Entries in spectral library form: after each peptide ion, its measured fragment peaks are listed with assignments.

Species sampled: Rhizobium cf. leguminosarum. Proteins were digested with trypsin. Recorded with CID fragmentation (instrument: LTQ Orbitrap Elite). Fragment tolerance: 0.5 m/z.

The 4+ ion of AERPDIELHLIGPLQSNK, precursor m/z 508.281
-----
(186.85, 11)
(188.92, 3)
(214.85, 7)
(216.86, 4)
(245.93, 5)
(285.99, 4)
(311.93, 6)
(312.95, 3)
(329.99, 3) "y3-H2O"
(343.59, 4)
(348.00, 12) "y3"
(385.03, 4)
(399.44, 3)
(420.53, 3)
(423.04, 5)
(424.16, 3)
(442.91, 3)
(445.09, 3)
(448.84, 4)
(449.16, 5)
(458.03, 9) "y4-H2O"
(459.04, 8)
(476.03, 34) "y4"
(477.12, 7) "y4 isotope"
(481.25, 7)
(490.39, 4)
(490.99, 3)
(498.67, 14)
(499.11, 13)
(499.49, 11)
(519.00, 4)
(531.16, 4) "b9 2+"
(561.86, 7)
(570.05, 3)
(587.66, 5)
(589.12, 4) "y5"
(610.66, 5)
(611.19, 3)
(624.52, 3)
(630.20, 11)
(631.28, 3)
(644.19, 13) "b11 2+"
(644.83, 4)
(653.91, 3)
(672.75, 100) "b12 2+"
(673.20, 72)
(685.23, 8)
(686.20, 9) "y6"
(689.27, 5)
(721.29, 5) "b13 2+"
(721.71, 3)
(729.28, 4)
(769.27, 5)
(770.37, 2)
(777.73, 11) "b14 2+"
(778.03, 11)
(778.28, 11)
(786.15, 3)
(798.22, 10)
(799.22, 7)
(800.35, 14)
(801.37, 5)
(802.33, 19)
(868.18, 3)
-----
Chance of being right: 0.99

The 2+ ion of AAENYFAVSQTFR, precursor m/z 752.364
-----
(322.01, 12) "y2"
(423.14, 13) "y3"
(458.10, 6)
(459.12, 4)
(490.07, 5)
(521.18, 7) "a5"
(532.09, 10) "b5-NH3"
(549.11, 19) "b5"
(550.12, 13)
(551.20, 21) "y4"
(552.17, 4) "y4 isotope"
(607.18, 4)
(608.27, 4)
(620.27, 6) "y5-H2O"
(635.26, 4)
(638.19, 100) "y5"
(639.25, 18) "y5 isotope"
(662.27, 5)
(663.22, 14)
(672.69, 5)
(677.58, 6)
(679.18, 21) "b6-NH3"
(679.96, 4)
(681.69, 8) "y11 2+"
(689.19, 4)
(696.19, 10) "b6"
(699.75, 7)
(706.20, 4)
(708.19, 4)
(717.21, 5)
(733.93, 4)
(734.24, 20)
(734.57, 18)
(735.20, 22)
(737.33, 41) "y6"
(738.34, 8) "y6 isotope"
(742.69, 5)
(743.25, 19) "p-H2O 2+"
(767.27, 10) "b7"
(790.36, 4) "y7-H2O"
(807.86, 4)
(808.35, 53) "y7"
(809.16, 8) "y7 isotope"
(838.25, 9)
(848.26, 4) "b8-H2O"
(849.28, 29) "b8-NH3"
(850.27, 6) "b8-NH3 isotope"
(855.59, 4)
(866.34, 28) "b8"
(867.19, 12) "b8 isotope"
(883.25, 5)
(934.29, 4)
(937.48, 5) "y8-H2O"
(953.31, 10) "b9"
(955.39, 64) "y8"
(956.38, 18) "y8 isotope"
(1026.27, 5)
(1076.47, 4)
(1081.30, 8) "b10"
(1081.64, 4)
(1118.47, 9) "y9"
(1119.55, 4) "y9 isotope"
(1182.53, 9) "b11"
(1232.55, 4) "y10"
-----
Chance of being right: 0.99

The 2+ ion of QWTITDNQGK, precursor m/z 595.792
-----
(269.97, 2)
(286.98, 1)
(297.92, 2) "b2-NH3"
(299.98, 1)
(314.98, 2)
(331.99, 1)
(380.92, 2)
(399.00, 6) "b3-NH3"
(429.43, 1)
(438.58, 3) "y8 2+"
(446.02, 4) "y4"
(466.03, 4)
(484.09, 3)
(494.03, 9)
(495.09, 2)
(511.15, 1)
(512.03, 5) "b4-NH3"
(529.15, 2)
(561.11, 8) "y5"
(562.10, 2) "y5 isotope"
(569.73, 2)
(578.10, 14)
(578.52, 10)
(586.67, 100) "p-H2O 2+"
(587.01, 64)
(613.17, 4) "b5-NH3"
(645.12, 2)
(662.17, 30) "y6"
(663.05, 5) "y6 isotope"
(727.20, 2)
(775.21, 4) "y7"
(776.19, 2) "y7 isotope"
(777.22, 2)
(778.26, 1)
(858.20, 1)
(876.28, 9) "y8"
(877.28, 3) "y8 isotope"
(970.21, 2)
(1016.45, 1)
-----
Chance of being right: 0.99